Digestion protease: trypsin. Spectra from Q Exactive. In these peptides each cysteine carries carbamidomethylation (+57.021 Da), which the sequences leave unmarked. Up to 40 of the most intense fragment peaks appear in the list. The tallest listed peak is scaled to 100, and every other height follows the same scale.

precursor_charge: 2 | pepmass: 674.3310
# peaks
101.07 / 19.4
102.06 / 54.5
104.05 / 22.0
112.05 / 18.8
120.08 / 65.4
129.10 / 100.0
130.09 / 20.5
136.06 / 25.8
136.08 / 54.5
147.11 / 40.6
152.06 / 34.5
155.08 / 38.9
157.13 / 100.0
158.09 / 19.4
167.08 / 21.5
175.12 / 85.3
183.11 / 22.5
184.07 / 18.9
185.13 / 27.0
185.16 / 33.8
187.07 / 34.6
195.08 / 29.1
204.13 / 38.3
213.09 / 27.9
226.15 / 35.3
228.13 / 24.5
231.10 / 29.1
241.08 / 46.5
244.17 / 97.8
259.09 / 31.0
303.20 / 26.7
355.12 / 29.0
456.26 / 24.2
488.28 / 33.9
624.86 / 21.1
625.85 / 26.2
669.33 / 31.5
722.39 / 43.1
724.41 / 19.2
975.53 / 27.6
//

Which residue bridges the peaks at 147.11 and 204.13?
The residue matching the gap of 57.02 is glycine (G), residue mass 57.02.

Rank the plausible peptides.
EENPGVSFGQVGK - 99%

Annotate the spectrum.
147.11 (y1), 204.13 (y2), 303.20 (y3), 488.28 (y5), 722.39 (y7), 975.53 (y10), 259.09 (b2), 129.10 (y1-H2O), 130.09 (y1-NH3), 241.08 (b2-H2O), 355.12 (b3-H2O), 102.06 (a1), 231.10 (a2), 101.07 (immonium Q), 120.08 (immonium F)

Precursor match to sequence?
The theoretical value, m/z 674.3306, yields a relative error of +0.6 ppm.

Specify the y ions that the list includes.
y1, y2, y3, y5, y7 and y10.

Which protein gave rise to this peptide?
Non-histone chromosomal protein 6 (nhp-1, Q7S045), residues 46 to 58; it is shared, with other genes numbering 1.

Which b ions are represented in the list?
b2.